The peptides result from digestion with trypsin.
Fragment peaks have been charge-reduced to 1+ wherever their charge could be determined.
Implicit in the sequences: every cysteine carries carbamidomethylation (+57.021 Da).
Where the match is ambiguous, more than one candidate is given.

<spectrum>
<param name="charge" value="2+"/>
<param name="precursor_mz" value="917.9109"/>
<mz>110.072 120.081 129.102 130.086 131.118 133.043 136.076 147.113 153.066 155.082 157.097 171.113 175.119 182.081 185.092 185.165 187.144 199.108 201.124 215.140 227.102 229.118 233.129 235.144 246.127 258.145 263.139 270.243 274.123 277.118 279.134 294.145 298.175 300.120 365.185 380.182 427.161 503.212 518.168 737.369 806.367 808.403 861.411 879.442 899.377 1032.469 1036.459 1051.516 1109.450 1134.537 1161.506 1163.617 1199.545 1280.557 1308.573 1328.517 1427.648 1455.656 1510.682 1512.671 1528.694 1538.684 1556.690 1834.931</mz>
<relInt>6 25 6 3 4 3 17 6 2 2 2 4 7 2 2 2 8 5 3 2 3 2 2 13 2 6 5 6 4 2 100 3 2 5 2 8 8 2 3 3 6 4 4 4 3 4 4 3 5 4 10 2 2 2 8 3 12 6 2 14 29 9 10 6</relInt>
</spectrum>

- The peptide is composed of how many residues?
  Peptide length = 14 residues.

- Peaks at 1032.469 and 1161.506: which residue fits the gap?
  Spacing 129.037 -> glutamate (E), residue mass 129.043.

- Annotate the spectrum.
  182.081 y(1), 279.134 y(2), 380.182 y(3), 263.139 b(2), 806.367 b(6), 1032.469 b(8), 1161.506 b(9), 1308.573 b(10), 1556.690 b(12), 503.212 b(4)-18, 1538.684 b(12)-18, 235.144 a(2), 1528.694 a(12), 171.113 internal TP-28, 199.108 internal TP, 201.124 internal VE-28, 227.102 internal PE, 229.118 internal VE, 277.118 internal EF, 120.081 imm. F, 136.076 imm. Y

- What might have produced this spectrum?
  YVEEERPEEFFTPY [0.99]

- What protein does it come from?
  Dymeclin (LOC118279635, A0A9R0E553, Spodoptera frugiperda), residues 683 to 696.

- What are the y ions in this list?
  y1, y2 and y3.

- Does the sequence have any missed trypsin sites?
  Count: 0.

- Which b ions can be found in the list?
  b2, b6, b8, b9, b10 and b12.